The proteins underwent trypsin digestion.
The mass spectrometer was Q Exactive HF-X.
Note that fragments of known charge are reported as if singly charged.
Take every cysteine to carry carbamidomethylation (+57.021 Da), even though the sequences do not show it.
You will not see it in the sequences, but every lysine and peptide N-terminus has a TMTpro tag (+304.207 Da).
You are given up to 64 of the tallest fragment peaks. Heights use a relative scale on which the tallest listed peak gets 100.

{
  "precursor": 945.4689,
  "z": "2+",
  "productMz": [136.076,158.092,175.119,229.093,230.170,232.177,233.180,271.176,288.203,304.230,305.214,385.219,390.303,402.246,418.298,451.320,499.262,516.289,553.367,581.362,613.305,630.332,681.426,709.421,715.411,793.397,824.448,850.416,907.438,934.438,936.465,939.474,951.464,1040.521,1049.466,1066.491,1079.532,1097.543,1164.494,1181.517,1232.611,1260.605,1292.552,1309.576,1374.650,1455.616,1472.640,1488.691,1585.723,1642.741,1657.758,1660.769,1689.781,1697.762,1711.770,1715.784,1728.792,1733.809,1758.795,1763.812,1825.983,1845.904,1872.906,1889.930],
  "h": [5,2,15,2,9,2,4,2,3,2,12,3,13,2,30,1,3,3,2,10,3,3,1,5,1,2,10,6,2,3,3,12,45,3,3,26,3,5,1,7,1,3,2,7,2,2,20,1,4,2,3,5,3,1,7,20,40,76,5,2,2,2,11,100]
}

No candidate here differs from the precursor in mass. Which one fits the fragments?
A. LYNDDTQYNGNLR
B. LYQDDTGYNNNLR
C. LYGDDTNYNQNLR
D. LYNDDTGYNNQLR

Select B (LYQDDTGYNNNLR).

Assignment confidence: 0.99
Interpreted peaks: 136.076 is immonium Y, 158.092 is y1-NH3, 175.119 is y1, 229.093 is int NN, 271.176 is y2-NH3, 288.203 is y2, 305.214 is whole tag, 385.219 is y3-NH3, 390.303 is a1, 402.246 is y3, 418.298 is b1, 499.262 is y4-NH3, 516.289 is y4, 553.367 is a2, 581.362 is b2, 613.305 is y5-NH3, 630.332 is y5, 681.426 is a3, 709.421 is b3, 793.397 is y6, 824.448 is b4, 850.416 is y7, 934.438 is y8-NH3, 936.465 is parent-H2O 2+, 939.474 is b5, 951.464 is y8, 1040.521 is b6, 1049.466 is y9-NH3, 1066.491 is y9, 1079.532 is b7-H2O, 1097.543 is b7, 1164.494 is y10-NH3, 1181.517 is y10, 1232.611 is a8, 1260.605 is b8, 1292.552 is y11-NH3, 1309.576 is y11, 1374.650 is b9, 1455.616 is y12-NH3, 1472.640 is y12, 1488.691 is b10, 1585.723 is b11-NH3, 1889.930 is parent